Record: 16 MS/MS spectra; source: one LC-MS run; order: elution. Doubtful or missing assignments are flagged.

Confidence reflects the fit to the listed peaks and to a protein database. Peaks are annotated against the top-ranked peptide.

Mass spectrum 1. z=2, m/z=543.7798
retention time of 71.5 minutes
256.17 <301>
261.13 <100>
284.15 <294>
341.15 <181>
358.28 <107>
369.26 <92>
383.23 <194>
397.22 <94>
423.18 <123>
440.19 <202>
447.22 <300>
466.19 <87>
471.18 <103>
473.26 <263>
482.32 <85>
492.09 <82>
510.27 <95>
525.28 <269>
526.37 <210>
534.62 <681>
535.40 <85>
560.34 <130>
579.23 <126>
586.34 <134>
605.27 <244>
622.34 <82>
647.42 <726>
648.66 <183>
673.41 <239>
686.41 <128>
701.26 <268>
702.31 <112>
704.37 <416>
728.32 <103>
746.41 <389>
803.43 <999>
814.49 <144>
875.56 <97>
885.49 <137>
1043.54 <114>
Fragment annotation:
- y2, 261.13
- b3, 341.15
- b4-NH3, 423.18
- b4, 440.19
- y3, 447.22
- b5-NH3, 510.27
- prec-H2O²⁺, 534.62
- y4, 560.34
- b6-H2O, 622.34
- y5, 647.42
- y6, 746.41
- y7, 875.56
What it could be: {"[Delta:H(2)C(2)]-QGEVSIWNK": "high, 85%", "something unlisted": "very low, 15%"}
Error: -5.1 ppm
Explained intensity: 36%
From protein: Dihydrolipoyllysine-residue acetyltransferase component of acetoin cleaving system (acoC, O31550)
Protein positions: 16-24

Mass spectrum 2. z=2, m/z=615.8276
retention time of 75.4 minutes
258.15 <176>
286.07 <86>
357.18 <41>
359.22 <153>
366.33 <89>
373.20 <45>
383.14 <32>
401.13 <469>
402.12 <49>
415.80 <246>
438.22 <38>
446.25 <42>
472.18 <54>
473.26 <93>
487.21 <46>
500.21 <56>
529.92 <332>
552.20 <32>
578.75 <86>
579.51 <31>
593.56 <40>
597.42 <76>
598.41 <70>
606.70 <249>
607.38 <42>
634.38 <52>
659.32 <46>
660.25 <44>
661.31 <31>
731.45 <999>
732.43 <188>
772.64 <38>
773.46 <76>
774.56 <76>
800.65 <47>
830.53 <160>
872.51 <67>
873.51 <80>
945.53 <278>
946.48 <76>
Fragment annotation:
- a2, 258.15
- b2, 286.07
- y3, 359.22
- y6²⁺, 366.33
- a3, 373.20
- b3-H2O, 383.14
- b3, 401.13
- b3+i, 402.12
- y7²⁺, 415.80
- a4, 472.18
- y8²⁺, 473.26
- y4, 487.21
- b4, 500.21
- y9²⁺, 529.92
- b5, 597.42
- prec-H2O²⁺, 606.70
- y5, 634.38
- y6, 731.45
- y6+i, 732.43
- y7, 830.53
- b7, 872.51
- y8, 945.53
- y8+i, 946.48
What it could be: {"[Carbamidomethyl]-DIDVPFKPSR": "moderate, 80%", "D[Carbamidomethyl]IDVPFKPSR": "very low, 5%"}
The fragments leave the site open.
From protein: Aconitate hydratase A (citB, P09339)
Protein positions: 83-92

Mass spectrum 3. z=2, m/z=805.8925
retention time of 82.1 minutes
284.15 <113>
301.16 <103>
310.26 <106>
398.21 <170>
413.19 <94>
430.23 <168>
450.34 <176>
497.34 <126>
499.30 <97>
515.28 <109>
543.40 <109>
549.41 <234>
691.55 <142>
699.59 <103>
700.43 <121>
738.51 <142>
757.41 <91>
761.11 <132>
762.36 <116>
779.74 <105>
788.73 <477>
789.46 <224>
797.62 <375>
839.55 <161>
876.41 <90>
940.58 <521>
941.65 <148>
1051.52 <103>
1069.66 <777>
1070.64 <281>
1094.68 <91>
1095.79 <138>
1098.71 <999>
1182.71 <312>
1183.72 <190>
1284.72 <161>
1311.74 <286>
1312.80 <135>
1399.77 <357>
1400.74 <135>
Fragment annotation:
- y4, 450.34
- b5-H2O, 499.30
- y5, 549.41
- y8, 876.41
- y10, 1094.68
What it could be: {"VIGSC[Carbamidomethyl]SMDLVVTSDK": "moderate, 80%", "something unlisted": "very low, 20%"}

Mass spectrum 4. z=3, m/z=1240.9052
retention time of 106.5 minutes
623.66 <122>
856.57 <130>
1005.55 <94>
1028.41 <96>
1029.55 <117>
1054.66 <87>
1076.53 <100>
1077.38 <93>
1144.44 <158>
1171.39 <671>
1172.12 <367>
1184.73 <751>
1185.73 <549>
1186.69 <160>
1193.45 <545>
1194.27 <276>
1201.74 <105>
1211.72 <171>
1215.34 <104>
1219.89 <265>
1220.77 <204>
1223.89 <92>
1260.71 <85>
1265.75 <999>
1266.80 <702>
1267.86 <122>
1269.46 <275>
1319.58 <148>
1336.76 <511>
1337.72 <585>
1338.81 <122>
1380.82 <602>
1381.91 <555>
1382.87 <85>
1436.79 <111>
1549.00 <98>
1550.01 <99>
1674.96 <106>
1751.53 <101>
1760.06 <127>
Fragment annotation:
- b16²⁺, 856.57
- y19²⁺, 1005.55
- b9, 1028.41
- y22²⁺, 1171.39
- b11, 1184.73
- b11+i, 1185.73
- b22²⁺, 1193.45
- y23-H2O²⁺, 1211.72
- b23-H2O²⁺, 1219.89
- y12, 1265.75
- y12+i, 1266.80
- y24²⁺, 1269.46
- y13, 1336.76
- b13, 1380.82
- b13+i, 1381.91
- b15, 1549.00
What it could be: {"[Carbamidomethyl]-GQYHAGEIDGVPVPAYTDEDNVAPDSNTETFVAGK": "very low, 20%", "GQYH[Carbamidomethyl]AGEIDGVPVPAYTDEDNVAPDSNTETFVAGK": "very low, 10%", "something unlisted": "moderate, 70%"}
The fragments leave the site open.

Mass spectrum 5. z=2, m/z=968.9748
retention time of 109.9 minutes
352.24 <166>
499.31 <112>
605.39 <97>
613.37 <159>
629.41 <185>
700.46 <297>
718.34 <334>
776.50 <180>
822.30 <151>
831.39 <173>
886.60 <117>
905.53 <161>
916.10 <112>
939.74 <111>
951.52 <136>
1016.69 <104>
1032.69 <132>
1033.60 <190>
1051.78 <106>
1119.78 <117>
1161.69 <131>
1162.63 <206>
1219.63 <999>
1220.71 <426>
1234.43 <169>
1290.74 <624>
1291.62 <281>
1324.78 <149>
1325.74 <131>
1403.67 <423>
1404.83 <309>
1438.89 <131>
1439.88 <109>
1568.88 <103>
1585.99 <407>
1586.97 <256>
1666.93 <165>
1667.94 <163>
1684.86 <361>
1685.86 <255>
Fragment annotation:
- y3, 352.24
- y4, 499.31
- y5, 613.37
- b6-H2O, 629.41
- b7-H2O, 700.46
- b7, 718.34
- y6, 776.50
- b9-H2O, 886.60
- y7, 905.53
- b10, 1032.69
- y8, 1033.60
- b11, 1161.69
- y9, 1162.63
- y10, 1219.63
- y10+i, 1220.71
- y11, 1290.74
- y11+i, 1291.62
- b12, 1324.78
- b12+i, 1325.74
- y12, 1403.67
- y12+i, 1404.83
- b13, 1438.89
- b13+i, 1439.88
- b14-NH3, 1568.88
- b14, 1585.99
- b14+i, 1586.97
- b15-H2O, 1666.93
- b15, 1684.86
- b15+i, 1685.86
What it could be: {"LYTGVLAGEQEYNFVPH": "very high, 99%"}
Error: -0.8 ppm
Explained intensity: 84%
From protein: Putative phosphoesterase YjcG (yjcG, O31629)
Protein positions: 99-115

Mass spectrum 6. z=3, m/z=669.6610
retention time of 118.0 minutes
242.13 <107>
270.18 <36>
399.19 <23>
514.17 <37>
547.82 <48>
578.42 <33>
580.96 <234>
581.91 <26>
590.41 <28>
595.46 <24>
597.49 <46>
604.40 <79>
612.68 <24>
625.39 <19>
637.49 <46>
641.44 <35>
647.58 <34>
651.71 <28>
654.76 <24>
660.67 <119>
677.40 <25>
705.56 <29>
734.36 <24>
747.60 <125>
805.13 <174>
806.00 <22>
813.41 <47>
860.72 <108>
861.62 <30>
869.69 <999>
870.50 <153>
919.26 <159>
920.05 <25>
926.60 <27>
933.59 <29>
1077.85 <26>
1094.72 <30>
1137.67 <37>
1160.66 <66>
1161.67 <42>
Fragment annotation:
- a2, 242.13
- b2, 270.18
- b3, 399.19
- b4, 514.17
- y10²⁺, 580.96
- y5, 625.39
- y11²⁺, 637.49
- b11²⁺, 641.44
- b5, 677.40
- b6, 734.36
- y13²⁺, 747.60
- y14²⁺, 805.13
- y7, 813.41
- y15-H2O²⁺ or y15-NH3²⁺, 860.72
- y15²⁺, 869.69
- y16²⁺, 919.26
- y10, 1160.66
- y10+i, 1161.67
What it could be: {"[Carbamidomethyl]-IVEDYGIPHISTGDMFR": "moderate, 80%", "something unlisted": "very low, 20%"}

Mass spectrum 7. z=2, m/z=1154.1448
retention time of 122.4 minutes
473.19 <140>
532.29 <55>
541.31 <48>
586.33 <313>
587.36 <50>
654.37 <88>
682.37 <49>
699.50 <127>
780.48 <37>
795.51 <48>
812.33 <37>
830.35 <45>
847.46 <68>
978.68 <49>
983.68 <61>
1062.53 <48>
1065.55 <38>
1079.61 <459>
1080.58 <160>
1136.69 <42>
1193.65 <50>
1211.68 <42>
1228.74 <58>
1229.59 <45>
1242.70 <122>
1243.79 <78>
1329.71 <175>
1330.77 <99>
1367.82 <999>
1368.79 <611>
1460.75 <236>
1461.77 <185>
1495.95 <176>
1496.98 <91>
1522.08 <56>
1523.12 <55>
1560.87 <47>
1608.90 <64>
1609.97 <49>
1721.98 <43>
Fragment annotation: no assignments
What it could be: none found

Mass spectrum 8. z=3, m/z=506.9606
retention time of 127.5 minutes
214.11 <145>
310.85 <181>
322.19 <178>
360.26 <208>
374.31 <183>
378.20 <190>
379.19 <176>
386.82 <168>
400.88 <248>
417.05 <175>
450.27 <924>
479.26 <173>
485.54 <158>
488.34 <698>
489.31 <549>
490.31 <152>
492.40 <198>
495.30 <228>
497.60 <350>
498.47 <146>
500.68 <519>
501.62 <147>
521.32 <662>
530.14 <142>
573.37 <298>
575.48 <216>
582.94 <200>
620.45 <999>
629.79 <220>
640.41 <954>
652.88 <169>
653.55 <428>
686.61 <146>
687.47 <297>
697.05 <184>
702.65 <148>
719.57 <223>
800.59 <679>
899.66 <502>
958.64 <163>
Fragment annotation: no assignments
What it could be: no reliable match

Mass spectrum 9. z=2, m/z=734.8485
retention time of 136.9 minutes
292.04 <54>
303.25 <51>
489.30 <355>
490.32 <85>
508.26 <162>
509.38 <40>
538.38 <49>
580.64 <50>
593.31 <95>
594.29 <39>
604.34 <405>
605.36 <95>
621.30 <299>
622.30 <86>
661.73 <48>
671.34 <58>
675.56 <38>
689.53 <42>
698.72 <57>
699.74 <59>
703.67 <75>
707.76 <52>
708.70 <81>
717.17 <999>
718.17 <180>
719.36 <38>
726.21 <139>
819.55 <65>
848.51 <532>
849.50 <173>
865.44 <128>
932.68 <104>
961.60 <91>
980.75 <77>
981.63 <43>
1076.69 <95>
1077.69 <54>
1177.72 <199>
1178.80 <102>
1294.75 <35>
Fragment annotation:
- y2, 303.25
- y3, 489.30
- b4, 508.26
- b4+i, 509.38
- a5, 593.31
- y4, 604.34
- y4+i, 605.36
- b5, 621.30
- b5+i, 622.30
- prec-H2O²⁺, 726.21
- y6, 848.51
- y6+i, 849.50
- b7, 865.44
- y7, 961.60
- y8, 1076.69
- y8+i, 1077.69
- y9, 1177.72
- y9+i, 1178.80
- b10, 1294.75
What it could be: {"[Carbamidomethyl]-FSTDILMDWQR": "moderate, 70%", "something unlisted": "very low, 30%"}

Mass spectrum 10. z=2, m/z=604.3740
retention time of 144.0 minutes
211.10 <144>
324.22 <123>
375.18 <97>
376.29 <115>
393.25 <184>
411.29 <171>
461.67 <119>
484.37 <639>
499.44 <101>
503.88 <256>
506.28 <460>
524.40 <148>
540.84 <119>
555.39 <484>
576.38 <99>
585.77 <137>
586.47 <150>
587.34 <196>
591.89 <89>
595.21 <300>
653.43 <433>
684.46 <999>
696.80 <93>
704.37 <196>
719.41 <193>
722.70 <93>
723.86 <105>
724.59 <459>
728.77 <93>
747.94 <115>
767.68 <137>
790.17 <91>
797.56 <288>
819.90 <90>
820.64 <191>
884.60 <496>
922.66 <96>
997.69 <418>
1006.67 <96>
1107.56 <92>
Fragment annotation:
- b2, 211.10
- b3, 324.22
- b4-H2O, 393.25
- b4, 411.29
- y4, 484.37
- y9²⁺, 499.44
- b5-H2O, 506.28
- b5, 524.40
- y5, 555.39
- b6, 653.43
- y6, 684.46
- b7, 724.59
- y7, 797.56
- y8, 884.60
- y9, 997.69
What it could be: {"[Delta:H(2)C(2)]-AILSLEAPVLR": "high, 85%", "something unlisted": "very low, 15%"}
Error: -0.1 ppm
Explained intensity: 62%
From protein: Pyruvate dehydrogenase E1 component subunit beta (pdhB, P21882)
Protein positions: 281-291

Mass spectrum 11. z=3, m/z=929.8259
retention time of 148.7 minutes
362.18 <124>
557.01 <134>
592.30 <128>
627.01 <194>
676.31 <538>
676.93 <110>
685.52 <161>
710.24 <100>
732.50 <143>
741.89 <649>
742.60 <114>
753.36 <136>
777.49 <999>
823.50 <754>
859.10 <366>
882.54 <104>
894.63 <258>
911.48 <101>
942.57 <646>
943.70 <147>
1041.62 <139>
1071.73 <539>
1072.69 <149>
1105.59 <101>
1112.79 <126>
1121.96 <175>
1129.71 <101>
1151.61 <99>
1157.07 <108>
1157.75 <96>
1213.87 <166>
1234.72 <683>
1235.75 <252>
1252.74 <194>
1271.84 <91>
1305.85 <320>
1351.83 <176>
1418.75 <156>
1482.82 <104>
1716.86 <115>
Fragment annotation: no assignments
What it could be: unassigned

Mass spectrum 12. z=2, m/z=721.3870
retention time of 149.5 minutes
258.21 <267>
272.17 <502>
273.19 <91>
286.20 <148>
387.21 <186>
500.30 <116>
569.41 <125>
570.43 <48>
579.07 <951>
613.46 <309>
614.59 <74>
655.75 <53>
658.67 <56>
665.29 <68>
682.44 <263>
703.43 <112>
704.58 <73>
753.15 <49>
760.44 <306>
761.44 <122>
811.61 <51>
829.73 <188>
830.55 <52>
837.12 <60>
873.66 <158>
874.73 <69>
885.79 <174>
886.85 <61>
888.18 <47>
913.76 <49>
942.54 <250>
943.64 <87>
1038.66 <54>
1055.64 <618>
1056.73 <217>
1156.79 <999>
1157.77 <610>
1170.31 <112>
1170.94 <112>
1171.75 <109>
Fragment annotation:
- a2, 258.21
- y2, 272.17
- b2, 286.20
- y3, 387.21
- y4, 500.30
- b5, 569.41
- b5+i, 570.43
- y10²⁺, 579.07
- y5, 613.46
- y5+i, 614.59
- b6, 682.44
- y6, 760.44
- y6+i, 761.44
- b7-H2O, 811.61
- y7, 873.66
- y7+i, 874.73
- b8, 942.54
- b8+i, 943.64
- b9-NH3, 1038.66
- b9, 1055.64
- b9+i, 1056.73
- y10, 1156.79
- y10+i, 1157.77
What it could be: {"[Carbamidomethyl]-DLPDALFIIDPR": "moderate, 70%", "something unlisted": "very low, 30%"}

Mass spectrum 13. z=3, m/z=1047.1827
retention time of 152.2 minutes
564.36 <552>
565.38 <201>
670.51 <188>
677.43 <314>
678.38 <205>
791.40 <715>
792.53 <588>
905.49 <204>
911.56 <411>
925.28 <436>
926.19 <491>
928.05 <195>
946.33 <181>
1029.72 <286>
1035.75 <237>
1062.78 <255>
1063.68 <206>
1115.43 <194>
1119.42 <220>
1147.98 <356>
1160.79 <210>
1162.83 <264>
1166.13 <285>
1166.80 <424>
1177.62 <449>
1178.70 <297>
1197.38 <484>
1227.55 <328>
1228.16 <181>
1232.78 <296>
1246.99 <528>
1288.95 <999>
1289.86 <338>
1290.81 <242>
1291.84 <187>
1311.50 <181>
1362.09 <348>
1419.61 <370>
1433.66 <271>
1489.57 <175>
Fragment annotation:
- y4, 564.36
- y4+i, 565.38
- y5, 677.43
- y6, 791.40
- b8, 911.56
- b16²⁺, 925.28
- y17²⁺, 1035.75
- y9 or y18-NH3²⁺, 1062.78
- y10, 1177.62
- y10+i, 1178.70
- b11, 1232.78
What it could be: {"LVTNQIELSAYELENMLDGTLNLC[Carbamidomethyl]QEK picked at isotope +1": "moderate, 75%", "LVTNQIELSAYELEN[Deamidated]MLDGTLNLC[Carbamidomethyl]QEK": "very low, 10%", "something unlisted": "very low, 15%"}
The extra dalton could be deamidation or an isotope peak.
From protein: Uncharacterized oxidoreductase YcsN (ycsN, P42972)
Protein positions: 176-202

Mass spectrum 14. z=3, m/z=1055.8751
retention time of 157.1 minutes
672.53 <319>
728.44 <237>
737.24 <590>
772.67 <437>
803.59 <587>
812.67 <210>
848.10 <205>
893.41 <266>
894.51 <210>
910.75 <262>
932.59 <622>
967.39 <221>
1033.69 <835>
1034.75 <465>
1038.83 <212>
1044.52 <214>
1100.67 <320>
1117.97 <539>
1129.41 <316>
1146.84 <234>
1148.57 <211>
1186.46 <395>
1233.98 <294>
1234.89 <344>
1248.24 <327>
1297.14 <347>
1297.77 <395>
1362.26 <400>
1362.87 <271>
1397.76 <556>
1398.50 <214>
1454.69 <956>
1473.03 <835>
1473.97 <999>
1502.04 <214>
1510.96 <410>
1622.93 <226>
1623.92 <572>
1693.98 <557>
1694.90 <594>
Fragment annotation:
- y6, 672.53
- y14²⁺, 737.24
- y15²⁺, 772.67
- y7, 803.59
- b9, 910.75
- y8, 932.59
- b20²⁺, 967.39
- y9, 1033.69
- y9+i, 1034.75
- b23²⁺, 1117.97
- y10, 1146.84
- y11, 1233.98
- b26²⁺, 1297.14
- y14, 1473.03
- b16, 1622.93
- b17, 1693.98
- b17+i, 1694.90
What it could be: {"[Carbamidomethyl]-GGGEIVNLLGNGSAYYAPAASLTEMVEAILK": "very low, 25%", "something unlisted": "moderate, 75%"}

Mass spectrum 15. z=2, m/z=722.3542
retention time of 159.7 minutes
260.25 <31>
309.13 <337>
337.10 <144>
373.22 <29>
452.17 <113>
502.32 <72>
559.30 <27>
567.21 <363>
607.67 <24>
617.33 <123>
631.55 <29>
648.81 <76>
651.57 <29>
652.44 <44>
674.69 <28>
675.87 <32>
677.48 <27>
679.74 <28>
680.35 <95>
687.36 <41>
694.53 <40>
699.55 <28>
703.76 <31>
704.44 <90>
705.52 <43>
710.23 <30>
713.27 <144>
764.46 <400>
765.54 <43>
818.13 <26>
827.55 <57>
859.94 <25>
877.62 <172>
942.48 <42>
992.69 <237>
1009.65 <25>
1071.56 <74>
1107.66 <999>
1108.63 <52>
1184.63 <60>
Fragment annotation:
- y2, 260.25
- a2, 309.13
- b2, 337.10
- y3, 373.22
- b3, 452.17
- y4, 502.32
- b4, 567.21
- y5, 617.33
- a5, 652.44
- b5, 680.35
- prec-H2O²⁺, 713.27
- y6, 764.46
- y6+i, 765.54
- b6, 827.55
- y7, 877.62
- b7, 942.48
- y8, 992.69
- b8, 1071.56
- y9, 1107.66
- y9+i, 1108.63
- b9, 1184.63
What it could be: {"[Delta:H(2)C(2)]-FYDDLFDELLK": "high, 85%", "something unlisted": "very low, 15%"}
Error: -2.1 ppm
Explained intensity: 84%
From protein: Aryl-phospho-beta-D-glucosidase BglH (bglH, P40740)
Protein positions: 108-118

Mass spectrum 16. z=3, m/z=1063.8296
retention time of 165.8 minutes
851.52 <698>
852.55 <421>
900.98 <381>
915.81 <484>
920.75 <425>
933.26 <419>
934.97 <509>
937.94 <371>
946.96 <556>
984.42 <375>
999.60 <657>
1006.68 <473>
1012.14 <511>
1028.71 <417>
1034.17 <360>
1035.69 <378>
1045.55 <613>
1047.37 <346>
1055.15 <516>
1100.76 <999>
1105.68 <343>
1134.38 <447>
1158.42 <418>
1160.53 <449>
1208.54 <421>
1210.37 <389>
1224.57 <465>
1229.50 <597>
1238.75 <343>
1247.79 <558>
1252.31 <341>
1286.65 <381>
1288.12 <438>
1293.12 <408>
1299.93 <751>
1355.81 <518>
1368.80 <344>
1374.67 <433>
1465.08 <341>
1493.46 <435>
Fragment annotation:
- y8, 999.60
- y9, 1100.76
- y10, 1247.79
- b25²⁺, 1493.46
What it could be: {"NITIVDDQGNEQLC[Carbamidomethyl]EVLFTFENEEFGK picked at isotope +1": "very low, 30%", "NITIVDDQGN[Deamidated]EQLC[Carbamidomethyl]EVLFTFENEEFGK": "very low, 10%", "N[Deamidated]ITIVDDQGNEQLC[Carbamidomethyl]EVLFTFENEEFGK": "very low, 5%", "NITIVDDQGNEQ[Deamidated]LC[Carbamidomethyl]EVLFTFENEEFGK": "very low, 5%", "something unlisted": "low, 50%"}

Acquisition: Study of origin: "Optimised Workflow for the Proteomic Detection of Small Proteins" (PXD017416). Taxonomy: Bacillus subtilis subsp. subtilis str. 168. Conditions of this sample: strain: 168 trp+; material: cells; extract: trypsin digest; method: LTQ Orbitrap Elite, CID. Proteolysis: trypsin. Note that fragmentation was by CID. Low-resolution MS/MS; allow 0.5 m/z on fragment masses.